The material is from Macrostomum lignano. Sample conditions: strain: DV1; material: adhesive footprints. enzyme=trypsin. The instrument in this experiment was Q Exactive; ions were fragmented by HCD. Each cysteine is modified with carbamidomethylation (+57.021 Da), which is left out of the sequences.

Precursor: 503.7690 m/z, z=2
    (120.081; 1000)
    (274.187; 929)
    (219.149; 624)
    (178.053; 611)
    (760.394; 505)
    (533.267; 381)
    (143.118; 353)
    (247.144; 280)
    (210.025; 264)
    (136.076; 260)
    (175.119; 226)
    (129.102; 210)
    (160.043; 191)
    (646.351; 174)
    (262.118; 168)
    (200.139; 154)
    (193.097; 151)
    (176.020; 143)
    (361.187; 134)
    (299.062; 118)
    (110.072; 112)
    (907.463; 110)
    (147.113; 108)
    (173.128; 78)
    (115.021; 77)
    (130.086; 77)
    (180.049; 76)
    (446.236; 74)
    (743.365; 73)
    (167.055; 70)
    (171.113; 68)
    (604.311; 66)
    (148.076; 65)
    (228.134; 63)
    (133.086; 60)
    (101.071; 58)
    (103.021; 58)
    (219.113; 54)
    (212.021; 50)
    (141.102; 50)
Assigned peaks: {"175.119": "y1", "274.187": "y2", "446.236": "y4", "533.267": "y5", "646.351": "y6", "760.394": "y7", "907.463": "y8", "247.144": "b2", "361.187": "b3", "743.365": "y7-NH3", "219.149": "a2", "200.139": "internal NI-CO", "228.134": "internal NI", "262.118": "internal FN", "120.081": "F immonium"}
Plausible peptides:
- VFNISGDVR (confidence 0.99)
Modifications: none | Monoisotopic mass: 1005.5243 Da | Explained intensity: 59% | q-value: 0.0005 | Measured neutral mass: 1005.523 Da | Order not fixed by the main ion series: G6-D7